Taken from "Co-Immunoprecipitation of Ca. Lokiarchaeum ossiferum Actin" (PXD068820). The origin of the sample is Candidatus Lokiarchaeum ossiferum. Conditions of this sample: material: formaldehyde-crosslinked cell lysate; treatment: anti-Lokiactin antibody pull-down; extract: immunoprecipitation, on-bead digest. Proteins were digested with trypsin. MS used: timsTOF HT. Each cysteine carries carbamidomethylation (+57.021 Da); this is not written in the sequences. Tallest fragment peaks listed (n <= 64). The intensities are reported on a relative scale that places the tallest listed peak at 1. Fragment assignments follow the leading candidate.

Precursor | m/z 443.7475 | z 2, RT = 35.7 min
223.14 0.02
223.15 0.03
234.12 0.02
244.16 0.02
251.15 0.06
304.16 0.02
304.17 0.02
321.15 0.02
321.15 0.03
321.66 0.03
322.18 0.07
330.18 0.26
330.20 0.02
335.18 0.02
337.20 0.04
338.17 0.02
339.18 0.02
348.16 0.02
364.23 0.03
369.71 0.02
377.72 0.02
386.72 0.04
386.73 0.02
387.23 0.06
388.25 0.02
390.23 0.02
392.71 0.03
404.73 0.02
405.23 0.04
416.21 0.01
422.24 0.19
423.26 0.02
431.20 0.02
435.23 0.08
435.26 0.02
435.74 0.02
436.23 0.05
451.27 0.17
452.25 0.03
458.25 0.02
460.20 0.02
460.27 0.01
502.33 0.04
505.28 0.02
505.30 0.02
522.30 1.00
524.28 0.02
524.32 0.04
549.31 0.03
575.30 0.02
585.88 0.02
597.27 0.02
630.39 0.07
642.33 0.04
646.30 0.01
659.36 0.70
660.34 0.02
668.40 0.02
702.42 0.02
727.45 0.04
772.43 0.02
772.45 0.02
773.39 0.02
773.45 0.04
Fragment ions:
451.27,y3
522.30,y4
659.36,y5
330.18,y5(2+)
772.45,y6
386.72,y6(2+)
436.23,b4
549.31,b5
321.15,y2-NH3
505.28,y4-NH3
642.33,y5-NH3
337.20,a3
435.23,precursor-NH3(2+)
251.15,int. LH
Likeliest peptide: (carb)-ALHAIYR (fairly high)
Modified residues: carbamylation on the N-terminus
Monoisotopic mass: 885.4821 Da
Mass error: -1.8 ppm
Matched intensity: 65%
Bond coverage: 5 of 6
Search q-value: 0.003
Protein: Crotonobetainyl-CoA reductase (NEF87_003131, A0ABY6HW85)
Location: 138-144
Protein's organism: Candidatus Lokiarchaeum
Stretches of unproven order: Y6-R7